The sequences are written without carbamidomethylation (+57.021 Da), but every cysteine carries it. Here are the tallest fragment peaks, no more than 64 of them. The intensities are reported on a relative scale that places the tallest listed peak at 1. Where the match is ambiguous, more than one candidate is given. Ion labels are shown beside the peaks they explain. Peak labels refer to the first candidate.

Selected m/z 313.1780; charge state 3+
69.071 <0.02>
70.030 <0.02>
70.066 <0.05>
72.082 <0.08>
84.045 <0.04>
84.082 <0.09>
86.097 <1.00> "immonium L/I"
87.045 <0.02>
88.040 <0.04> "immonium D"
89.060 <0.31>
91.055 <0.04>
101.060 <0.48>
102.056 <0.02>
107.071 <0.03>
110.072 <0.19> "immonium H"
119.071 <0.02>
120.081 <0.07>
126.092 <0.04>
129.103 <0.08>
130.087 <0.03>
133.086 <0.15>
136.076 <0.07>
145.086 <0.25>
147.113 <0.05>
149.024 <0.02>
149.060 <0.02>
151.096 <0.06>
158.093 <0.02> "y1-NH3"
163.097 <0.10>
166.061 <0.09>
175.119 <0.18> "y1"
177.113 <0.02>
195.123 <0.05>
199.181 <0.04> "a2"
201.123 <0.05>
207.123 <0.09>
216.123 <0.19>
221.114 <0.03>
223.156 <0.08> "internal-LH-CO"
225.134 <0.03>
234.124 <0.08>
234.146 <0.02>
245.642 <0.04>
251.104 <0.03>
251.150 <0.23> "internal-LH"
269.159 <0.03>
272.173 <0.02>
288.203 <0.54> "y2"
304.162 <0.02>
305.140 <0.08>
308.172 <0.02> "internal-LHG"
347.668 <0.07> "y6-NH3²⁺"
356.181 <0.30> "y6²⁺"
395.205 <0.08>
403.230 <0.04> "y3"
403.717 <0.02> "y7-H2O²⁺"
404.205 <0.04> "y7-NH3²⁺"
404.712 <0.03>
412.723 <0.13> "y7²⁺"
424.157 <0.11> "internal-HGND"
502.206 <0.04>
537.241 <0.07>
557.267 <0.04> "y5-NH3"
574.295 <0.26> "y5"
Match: LLHGNDIR (prob. 0.99)
Explained intensity: 51%
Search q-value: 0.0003
From protein: U3 small nucleolar RNA-associated protein 4 (UTP4, Q06679)
Protein positions: 327-334
Species: Saccharomyces cerevisiae
Observed mass: 936.512 Da
Stretches of unproven order: G4-N5

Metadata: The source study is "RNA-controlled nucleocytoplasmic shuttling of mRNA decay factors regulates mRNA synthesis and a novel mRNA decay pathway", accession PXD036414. Source species: Saccharomyces cerevisiae. The study asks how nucleocytoplasmic shuttling of the yeast mRNA decay factor Xrn1, imported by the karyopherin Kap120 through two nuclear localization sequences, controls mRNA synthesis and decay. Proteomics runs profile the interactome of FLAG-tagged Xrn1 purified from yeast. Experimental condition: treatment: anti-FLAG pull-down (bait Xrn1-FLAG); extract: SDS-PAGE in-gel tryptic digest. The protein sample was treated with trypsin for digestion. The instrument was Q Exactive, and the fragmentation method was HCD.